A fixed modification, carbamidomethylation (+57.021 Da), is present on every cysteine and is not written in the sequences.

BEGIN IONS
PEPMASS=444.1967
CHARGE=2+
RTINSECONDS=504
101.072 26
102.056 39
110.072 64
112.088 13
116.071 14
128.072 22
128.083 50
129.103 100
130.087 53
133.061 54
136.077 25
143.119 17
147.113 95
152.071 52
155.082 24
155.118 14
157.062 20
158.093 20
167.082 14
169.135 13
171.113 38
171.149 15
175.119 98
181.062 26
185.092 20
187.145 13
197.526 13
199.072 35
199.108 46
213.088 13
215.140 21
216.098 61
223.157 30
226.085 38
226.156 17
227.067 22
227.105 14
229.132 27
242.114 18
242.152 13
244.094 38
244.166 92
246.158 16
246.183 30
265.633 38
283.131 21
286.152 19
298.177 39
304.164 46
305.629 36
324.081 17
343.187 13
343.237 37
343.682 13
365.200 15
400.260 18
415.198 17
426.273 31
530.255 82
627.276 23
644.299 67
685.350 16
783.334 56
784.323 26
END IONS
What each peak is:
175.119 y1 +R
304.164 y2 +E
530.255 y4 +PE
265.633 y4++
644.299 y5 +N
244.094 b2 +NE
158.093 y1-NH3
286.152 y2-H2O
415.198 y3-H2O
627.276 y5-NH3
226.085 b2-H2O
227.067 b2-NH3
216.098 a2
102.056 E immonium
112.088 R-NH3 immonium
Candidates, best first:
1. NENPEER 90%
Molecular formula: C34H54N12O16; Calculated mass: 886.3781 Da; Precursor error: +0.9 ppm; Matched intensity: 29%; Cleavages seen: 4 of 6; Observed mass: 886.379 Da; Termini: one end was not made by the enzyme

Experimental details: Digestion protease: trypsin. The fragmentation method was HCD, and the measurements were made on Q Exactive HF.